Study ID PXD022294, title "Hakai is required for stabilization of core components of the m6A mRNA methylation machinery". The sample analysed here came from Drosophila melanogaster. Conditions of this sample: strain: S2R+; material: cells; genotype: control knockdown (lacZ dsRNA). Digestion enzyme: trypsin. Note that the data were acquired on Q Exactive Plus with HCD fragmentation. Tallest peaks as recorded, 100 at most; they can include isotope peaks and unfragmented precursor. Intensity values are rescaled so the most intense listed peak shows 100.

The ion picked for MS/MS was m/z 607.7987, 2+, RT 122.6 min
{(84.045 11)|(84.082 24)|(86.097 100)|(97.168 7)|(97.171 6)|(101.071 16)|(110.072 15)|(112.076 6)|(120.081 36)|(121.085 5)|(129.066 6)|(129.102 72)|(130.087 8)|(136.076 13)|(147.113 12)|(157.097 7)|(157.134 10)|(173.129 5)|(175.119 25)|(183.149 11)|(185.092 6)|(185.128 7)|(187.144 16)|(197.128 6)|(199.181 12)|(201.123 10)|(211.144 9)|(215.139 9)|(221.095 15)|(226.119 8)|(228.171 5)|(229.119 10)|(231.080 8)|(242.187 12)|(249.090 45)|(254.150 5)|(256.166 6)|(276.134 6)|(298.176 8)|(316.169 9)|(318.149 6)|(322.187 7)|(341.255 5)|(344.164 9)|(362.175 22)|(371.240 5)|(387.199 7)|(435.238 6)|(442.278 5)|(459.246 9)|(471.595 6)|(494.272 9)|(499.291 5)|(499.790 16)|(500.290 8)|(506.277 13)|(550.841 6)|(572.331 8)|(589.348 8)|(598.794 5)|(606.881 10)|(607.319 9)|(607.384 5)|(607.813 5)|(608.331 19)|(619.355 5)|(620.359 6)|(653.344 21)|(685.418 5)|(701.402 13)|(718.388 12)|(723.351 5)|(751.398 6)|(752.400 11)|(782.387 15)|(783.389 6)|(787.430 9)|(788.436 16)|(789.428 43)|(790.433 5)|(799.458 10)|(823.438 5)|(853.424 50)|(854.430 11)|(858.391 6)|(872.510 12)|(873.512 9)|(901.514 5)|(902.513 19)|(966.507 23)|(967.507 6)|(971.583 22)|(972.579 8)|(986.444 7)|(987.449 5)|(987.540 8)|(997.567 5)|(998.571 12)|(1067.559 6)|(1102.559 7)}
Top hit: M(ox)TIAEFAIM(ox)R
Confidence: confident
PTMs: oxidation on M1 and oxidation on M9 | Calculated mass: 1213.5835 Da | Mass error: -0.6 ppm | Explained intensity: 44% | Bonds covered: 8 of 9 | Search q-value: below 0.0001 | Neutral mass: 1213.583 Da | Residues the ladder does not order: I8-M9
Matched peaks: 175.119 y1+, 435.238 y3+, 506.277 y4+, 653.344 y5+, 782.387 y6+, 853.424 y7+, 966.507 y8+, 1067.559 y9+, 249.090 b2+, 362.175 b3+, 371.240 y3-CH4SO+, 442.278 y4-CH4SO+, 589.348 y5-CH4SO+, 718.388 y6-CH4SO+, 789.428 y7-CH4SO+, 902.513 y8-CH4SO+, 185.092 b2-CH4SO+, 231.080 b2-H2O+, 298.176 b3-CH4SO+, 344.164 b3-H2O+, 221.095 a2+, 598.794 precursor-H2O++, 84.045 immonium E-H2O, 86.097 immonium L/I, 120.081 immonium F, 121.085 immonium F iso1, 783.389 y6+ iso1, 790.433 y7-CH4SO+ iso1, 854.430 y7+ iso1, 967.507 y8+ iso1
Looks chimeric with: IDSTNLLHFR (2+), giving 229.119 b2+, 322.187 y2+, 459.246 y3+, 572.331 y4+, 685.418 y5+, 799.458 y6+, 987.540 y8+, 1102.559 y9+